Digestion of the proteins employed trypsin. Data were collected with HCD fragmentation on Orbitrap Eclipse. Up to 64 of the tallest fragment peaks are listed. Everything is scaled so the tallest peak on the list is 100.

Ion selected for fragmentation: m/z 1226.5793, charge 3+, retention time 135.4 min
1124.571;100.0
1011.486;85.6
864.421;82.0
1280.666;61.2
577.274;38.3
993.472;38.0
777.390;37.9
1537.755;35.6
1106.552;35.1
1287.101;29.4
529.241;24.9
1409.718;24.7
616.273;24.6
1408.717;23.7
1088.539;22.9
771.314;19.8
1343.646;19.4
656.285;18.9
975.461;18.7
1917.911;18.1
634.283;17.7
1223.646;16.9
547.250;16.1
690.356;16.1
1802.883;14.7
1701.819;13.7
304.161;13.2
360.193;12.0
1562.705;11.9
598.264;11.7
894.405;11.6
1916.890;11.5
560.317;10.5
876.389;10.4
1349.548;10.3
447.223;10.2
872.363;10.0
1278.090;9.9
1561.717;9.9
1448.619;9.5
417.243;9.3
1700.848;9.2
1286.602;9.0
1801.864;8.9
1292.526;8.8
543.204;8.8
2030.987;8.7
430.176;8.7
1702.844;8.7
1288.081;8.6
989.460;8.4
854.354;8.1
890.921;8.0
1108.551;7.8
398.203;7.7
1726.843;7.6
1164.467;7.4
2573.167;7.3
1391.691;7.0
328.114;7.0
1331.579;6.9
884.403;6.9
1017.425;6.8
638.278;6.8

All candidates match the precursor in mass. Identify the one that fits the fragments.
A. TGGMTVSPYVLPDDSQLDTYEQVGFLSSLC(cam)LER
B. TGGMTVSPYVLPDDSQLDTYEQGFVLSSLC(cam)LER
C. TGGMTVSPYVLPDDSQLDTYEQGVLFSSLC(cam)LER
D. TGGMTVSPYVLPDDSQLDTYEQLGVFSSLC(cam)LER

Candidate C, TGGMTVSPYVLPDDSQLDTYEQGVLFSSLC(cam)LER.

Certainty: firm
Fragment annotation:
y2+ 304.16
internal PDD 328.11
internal PYV 360.19
y3+ 417.24
b5-H2O+ 430.18
internal VSPY 447.22
b6-H2O+ 529.24
internal PDDSQ 543.20
b6+ 547.25
y4+ 577.27
b7-H2O+ 616.27
b7+ 634.28
internal PDDSQL 656.29
y5+ 690.36
y6+ 777.39
y7+ 864.42
b9-H2O+ 876.39
b9+ 894.41
b10-H2O+ 975.46
b10+ 993.47
y8+ 1011.49
b11-H2O+ 1088.54
b11+ 1106.55
y9+ 1124.57
y10+ 1223.65
y22-NH3++ 1278.09
y11+ 1280.67
y22++ 1286.60
y12-NH3+ 1391.69
y12+ 1408.72
y12+ 13C 1409.72
y13+ 1537.76
y14+ 1700.85
y15+ 1801.86
y15+ 13C 1802.88
y16+ 1916.89